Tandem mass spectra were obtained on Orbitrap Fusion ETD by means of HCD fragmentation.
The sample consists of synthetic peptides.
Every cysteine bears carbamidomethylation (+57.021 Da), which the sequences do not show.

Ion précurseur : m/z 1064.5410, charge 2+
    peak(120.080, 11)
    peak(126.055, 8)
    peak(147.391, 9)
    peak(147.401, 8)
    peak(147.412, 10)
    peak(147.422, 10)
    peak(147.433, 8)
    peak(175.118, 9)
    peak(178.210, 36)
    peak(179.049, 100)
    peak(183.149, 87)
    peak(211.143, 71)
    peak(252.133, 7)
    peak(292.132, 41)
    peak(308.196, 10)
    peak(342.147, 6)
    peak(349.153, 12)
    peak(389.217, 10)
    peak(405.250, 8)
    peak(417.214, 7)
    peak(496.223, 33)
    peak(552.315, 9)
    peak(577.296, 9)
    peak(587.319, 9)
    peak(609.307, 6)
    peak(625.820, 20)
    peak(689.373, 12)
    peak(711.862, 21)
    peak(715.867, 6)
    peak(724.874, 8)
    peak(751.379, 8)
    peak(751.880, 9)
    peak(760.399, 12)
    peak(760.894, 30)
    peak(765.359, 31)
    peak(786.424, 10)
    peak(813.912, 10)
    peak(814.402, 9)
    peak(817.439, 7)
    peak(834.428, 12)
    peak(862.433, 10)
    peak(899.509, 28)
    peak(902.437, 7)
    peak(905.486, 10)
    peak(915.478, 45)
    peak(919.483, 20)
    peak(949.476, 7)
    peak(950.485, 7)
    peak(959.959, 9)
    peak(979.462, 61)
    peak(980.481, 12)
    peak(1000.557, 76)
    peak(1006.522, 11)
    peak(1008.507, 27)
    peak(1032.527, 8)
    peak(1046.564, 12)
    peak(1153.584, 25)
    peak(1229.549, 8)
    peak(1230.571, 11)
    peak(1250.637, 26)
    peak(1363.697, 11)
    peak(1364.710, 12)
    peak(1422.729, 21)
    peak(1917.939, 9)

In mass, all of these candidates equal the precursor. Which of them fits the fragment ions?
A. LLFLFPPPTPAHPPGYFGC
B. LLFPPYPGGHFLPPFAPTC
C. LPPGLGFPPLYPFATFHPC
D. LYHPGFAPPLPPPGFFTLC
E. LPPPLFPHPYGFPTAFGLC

Select E (LPPPLFPHPYGFPTAFGLC). A count of matched b and y ions gives 1 for A, 2 for B, 4 for C, 4 for D and 12 for E.

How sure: confident, 99%
What each peak is:
179.049  y1
292.132  y2
349.153  y3
496.223  y4
765.359  y7
1229.549  y11
1917.939  y17
211.143  b2
308.196  b3
405.250  b4
899.509  b8
1363.697  b12
183.149  a2
389.217  int. AFGL
417.214  int. FPTA
552.315  int. PPPLF
587.319  int. PTAFGL
689.373  int. PPLFPH
120.080  imm. F
1230.571  y11 M+1
1364.710  b12 M+1